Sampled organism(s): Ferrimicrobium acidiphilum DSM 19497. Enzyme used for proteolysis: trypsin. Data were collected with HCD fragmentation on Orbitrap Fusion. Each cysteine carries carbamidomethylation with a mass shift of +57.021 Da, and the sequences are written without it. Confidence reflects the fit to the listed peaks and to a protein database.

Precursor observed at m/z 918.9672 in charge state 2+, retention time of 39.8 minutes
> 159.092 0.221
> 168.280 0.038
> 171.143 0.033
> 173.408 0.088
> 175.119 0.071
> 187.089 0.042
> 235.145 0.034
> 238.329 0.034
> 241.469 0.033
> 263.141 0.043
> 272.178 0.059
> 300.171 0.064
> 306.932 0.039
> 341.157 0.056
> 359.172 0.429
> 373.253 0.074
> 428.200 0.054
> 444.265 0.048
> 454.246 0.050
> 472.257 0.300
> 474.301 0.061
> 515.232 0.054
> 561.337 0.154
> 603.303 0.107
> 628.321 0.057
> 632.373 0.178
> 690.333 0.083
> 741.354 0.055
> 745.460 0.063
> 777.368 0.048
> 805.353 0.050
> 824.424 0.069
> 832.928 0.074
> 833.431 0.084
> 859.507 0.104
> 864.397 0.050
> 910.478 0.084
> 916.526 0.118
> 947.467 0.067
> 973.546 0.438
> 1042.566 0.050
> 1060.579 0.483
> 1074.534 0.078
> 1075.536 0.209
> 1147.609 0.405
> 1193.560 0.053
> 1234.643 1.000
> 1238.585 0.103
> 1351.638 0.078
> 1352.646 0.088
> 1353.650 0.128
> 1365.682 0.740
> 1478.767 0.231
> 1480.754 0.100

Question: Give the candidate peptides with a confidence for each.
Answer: TAWLMSSSGGNIASTVVR
Reliability: confident, 99%

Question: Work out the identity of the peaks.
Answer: 159.092 imm. W, 175.119 y1, 272.178 WL-CO internal, 300.171 WL internal, 359.172 b3, 373.253 y3, 444.265 a4, 454.246 b4-H2O, 472.257 b4, 474.301 y4, 561.337 y5, 603.303 b5, 632.373 y6, 690.333 b6, 745.460 y7, 777.368 b7, 832.928 y16++, 833.431 y16++ isotope, 859.507 y8, 864.397 b8, 916.526 y9, 973.546 y10, 1042.566 y11-H2O, 1060.579 y11, 1147.609 y12, 1234.643 y13, 1365.682 y14, 1478.767 y15

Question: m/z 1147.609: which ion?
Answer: Peak at m/z 1147.609, assigned y12: the last 12 residues (SSGGNIASTVVR), charge 1+.

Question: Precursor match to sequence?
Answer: theoretical_mz=918.9673; error=-0.1 ppm.